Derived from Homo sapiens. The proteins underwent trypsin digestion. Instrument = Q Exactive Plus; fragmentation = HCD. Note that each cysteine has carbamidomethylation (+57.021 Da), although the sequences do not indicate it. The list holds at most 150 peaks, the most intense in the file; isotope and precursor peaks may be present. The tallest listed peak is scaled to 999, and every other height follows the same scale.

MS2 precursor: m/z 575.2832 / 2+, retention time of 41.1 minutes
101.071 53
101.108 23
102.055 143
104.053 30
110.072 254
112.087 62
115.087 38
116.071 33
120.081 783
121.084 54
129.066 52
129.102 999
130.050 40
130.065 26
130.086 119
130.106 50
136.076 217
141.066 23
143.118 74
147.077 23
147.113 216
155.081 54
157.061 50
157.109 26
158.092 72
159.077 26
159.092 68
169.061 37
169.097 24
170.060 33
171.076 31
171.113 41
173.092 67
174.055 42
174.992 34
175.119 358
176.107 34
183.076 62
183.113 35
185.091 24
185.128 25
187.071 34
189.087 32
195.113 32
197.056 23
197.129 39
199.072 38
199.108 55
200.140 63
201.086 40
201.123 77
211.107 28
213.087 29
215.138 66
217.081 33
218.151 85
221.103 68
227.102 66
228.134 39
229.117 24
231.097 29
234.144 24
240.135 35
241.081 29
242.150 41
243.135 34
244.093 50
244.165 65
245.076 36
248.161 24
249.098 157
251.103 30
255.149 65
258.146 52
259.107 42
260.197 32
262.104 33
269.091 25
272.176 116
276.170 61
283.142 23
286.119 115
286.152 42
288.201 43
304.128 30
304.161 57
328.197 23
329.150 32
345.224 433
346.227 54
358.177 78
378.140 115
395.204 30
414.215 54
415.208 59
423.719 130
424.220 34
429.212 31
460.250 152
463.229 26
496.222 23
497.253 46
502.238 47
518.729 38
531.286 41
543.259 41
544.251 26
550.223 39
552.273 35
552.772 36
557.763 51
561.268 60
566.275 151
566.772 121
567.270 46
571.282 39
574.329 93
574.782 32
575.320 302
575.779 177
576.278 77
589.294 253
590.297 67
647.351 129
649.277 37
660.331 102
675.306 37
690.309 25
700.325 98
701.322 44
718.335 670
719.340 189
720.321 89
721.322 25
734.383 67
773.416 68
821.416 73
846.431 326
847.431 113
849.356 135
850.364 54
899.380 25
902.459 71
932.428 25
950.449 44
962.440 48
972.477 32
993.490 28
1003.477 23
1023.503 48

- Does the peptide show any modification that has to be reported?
  Yes. Reportable: formylation on the N-terminus.

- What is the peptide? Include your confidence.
  [Formyl]-QFKEEDGLR
ID confidence: 0.90

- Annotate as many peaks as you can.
  101.071 (imm Q), 101.108 (imm K), 102.055 (imm E), 112.087 (imm R-NH3), 120.081 (imm F), 121.084 (imm F+i), 129.066 (a1), 143.118 (int(GL-CO)), 157.061 (b1), 157.109 (y1-H2O), 158.092 (y1-NH3), 171.113 (int(GL)), 175.119 (y1), 217.081 (int(ED-CO)), 240.135 (int(KE-H2O)), 245.076 (int(ED)), 258.146 (int(KE)), 276.170 (int(FK)), 286.119 (b2-H2O), 288.201 (y2), 304.128 (b2), 328.197 (y3-NH3), 345.224 (y3), 346.227 (y3+i), 414.215 (b3-H2O), 415.208 (y7-NH3^2), 423.719 (y7^2), 424.220 (y7^2+i), 460.250 (y4), 497.253 (y8^2), 543.259 (b4-H2O), 561.268 (b4), 566.275 (prec-H2O^2), 566.772 (prec-H2O^2+i), 567.270 (prec-H2O^2+2i), 571.282 (y5-H2O), 589.294 (y5), 590.297 (y5+i), 690.309 (b5), 700.325 (y6-H2O), 701.322 (y6-H2O+i), 718.335 (y6), 719.340 (y6+i), 846.431 (y7), 847.431 (y7+i), 993.490 (y8)

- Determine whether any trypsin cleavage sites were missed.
  1, located after K3.

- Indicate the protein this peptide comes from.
  Vesicle-associated membrane protein-associated protein B/C (VAPB, O95292), residues 189 to 197.